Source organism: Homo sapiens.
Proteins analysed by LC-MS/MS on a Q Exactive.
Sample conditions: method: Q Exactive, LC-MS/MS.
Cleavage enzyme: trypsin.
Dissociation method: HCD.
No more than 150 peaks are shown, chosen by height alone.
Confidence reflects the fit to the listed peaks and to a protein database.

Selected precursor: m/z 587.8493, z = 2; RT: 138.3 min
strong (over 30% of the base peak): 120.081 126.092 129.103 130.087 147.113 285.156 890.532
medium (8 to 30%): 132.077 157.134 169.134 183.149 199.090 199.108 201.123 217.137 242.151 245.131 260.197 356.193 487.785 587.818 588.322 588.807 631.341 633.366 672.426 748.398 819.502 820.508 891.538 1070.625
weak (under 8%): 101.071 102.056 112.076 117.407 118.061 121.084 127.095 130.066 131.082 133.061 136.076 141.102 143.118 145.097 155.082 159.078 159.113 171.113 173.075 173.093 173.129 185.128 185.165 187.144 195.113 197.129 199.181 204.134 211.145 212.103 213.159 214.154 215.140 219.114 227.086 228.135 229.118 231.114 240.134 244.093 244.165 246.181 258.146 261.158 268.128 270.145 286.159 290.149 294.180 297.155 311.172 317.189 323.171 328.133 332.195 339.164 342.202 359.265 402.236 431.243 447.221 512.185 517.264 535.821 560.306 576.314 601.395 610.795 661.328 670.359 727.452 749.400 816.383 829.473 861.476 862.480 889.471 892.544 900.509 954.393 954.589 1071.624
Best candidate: [+42.0106]-NKAFALEVIK, very high, 98%
Elemental formula: C55H91N13O15
Calculated mass: 1173.6758 Da
Precursor mass error: +7.0 ppm
Cleavages seen: 7 of 9
Residues whose order the peaks leave open: N1-K2, L6-E7
Explained peaks: 147.11 [y1], 260.20 [y2], 359.27 [y3], 601.40 [y5], 672.43 [y6], 819.50 [y7], 890.53 [y8], 285.16 [b2], 356.19 [b3], 129.10 [y1-18], 130.09 [y1-17], 268.13 [b2-17], 339.16 [b3-17], 670.36 [b6-17], 290.15 [internal AFA], 332.20 [internal FAL], 342.20 [internal LEV], 102.06 [Imm-E], 120.08 [Imm-F], 121.08 [Imm-F M+1], 286.16 [b2 M+1], 820.51 [y7 M+1], 891.54 [y8 M+1], 892.54 [y8 M+2]